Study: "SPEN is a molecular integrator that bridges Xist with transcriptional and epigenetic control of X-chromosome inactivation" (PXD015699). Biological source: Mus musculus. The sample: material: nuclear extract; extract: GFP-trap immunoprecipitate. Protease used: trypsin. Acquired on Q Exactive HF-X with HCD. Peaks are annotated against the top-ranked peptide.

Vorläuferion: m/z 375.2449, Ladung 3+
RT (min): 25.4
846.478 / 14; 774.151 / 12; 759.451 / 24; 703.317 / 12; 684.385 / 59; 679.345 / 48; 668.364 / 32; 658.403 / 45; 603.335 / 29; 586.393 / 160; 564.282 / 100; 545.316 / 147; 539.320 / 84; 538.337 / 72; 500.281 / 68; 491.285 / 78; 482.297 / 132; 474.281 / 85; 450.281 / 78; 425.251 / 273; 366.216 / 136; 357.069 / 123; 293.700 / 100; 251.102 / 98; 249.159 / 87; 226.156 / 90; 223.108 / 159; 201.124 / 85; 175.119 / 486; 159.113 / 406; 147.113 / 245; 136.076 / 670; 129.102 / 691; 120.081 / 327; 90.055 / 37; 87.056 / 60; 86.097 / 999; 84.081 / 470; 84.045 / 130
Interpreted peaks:
mz,ion
147.113,y1 +K
586.393,y5
293.700,y5++
226.156,b2 +KP
425.251,b4 +QA
538.337,b5 +L
129.102,y1-H2O
84.045,imm(Q-NH3)
84.081,imm(K-NH3)
86.097,imm(L/I)
Best hit: KPQALPTKLK (0.90)
Modified residues: none
Elemental formula: C52H94N14O13
Explained intensity: 46%